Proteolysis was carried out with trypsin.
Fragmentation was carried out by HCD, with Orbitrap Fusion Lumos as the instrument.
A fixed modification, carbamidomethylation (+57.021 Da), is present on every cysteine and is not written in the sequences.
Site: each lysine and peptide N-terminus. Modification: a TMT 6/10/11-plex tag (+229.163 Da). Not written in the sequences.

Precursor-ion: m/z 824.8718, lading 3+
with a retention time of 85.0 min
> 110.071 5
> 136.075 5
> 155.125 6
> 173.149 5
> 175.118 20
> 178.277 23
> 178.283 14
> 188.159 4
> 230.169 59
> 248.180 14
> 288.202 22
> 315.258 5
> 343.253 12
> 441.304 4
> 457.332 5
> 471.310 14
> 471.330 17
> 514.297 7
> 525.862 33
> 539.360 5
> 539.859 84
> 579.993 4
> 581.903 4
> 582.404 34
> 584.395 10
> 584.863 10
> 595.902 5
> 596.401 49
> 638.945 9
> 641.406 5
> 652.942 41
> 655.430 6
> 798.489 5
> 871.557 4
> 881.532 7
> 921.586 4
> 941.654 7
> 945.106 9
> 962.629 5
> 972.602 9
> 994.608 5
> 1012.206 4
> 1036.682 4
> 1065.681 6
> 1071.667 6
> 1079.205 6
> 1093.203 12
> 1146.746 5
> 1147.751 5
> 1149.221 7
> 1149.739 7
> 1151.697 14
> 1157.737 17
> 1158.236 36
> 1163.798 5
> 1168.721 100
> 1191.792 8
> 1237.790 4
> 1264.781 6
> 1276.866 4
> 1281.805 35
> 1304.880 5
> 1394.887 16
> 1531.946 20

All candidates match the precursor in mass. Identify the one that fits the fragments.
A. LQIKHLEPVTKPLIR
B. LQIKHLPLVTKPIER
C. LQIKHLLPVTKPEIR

C

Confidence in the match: confident, 99%
Assignments: y8 at 1168.721, b5++ at 539.859, tag ion at 230.169, b6++ at 596.401, b7++ at 652.942, y9 at 1281.805, y2 at 288.202, y11 at 1531.946, y1 at 175.118, b4++ at 471.330, y10 at 1394.887, b2 at 471.310, y8-NH3 at 1151.697, b1 at 343.253, b13++ at 1093.203, y8++ at 584.863, b3 at 584.395, y6 at 972.602, y12++ at 945.106, b6 at 1191.792, y4 at 514.297, b4 at 941.654, int. PVTKPE at 881.532, b14++ at 1149.739, int. PVTK at 655.430, y14++ at 1065.681, y9-NH3 at 1264.781, y7 at 1071.667, a1 at 315.258, imm(H) at 110.071, b7 at 1304.880, a6 at 1163.798, y9++ at 641.406, y5 at 871.557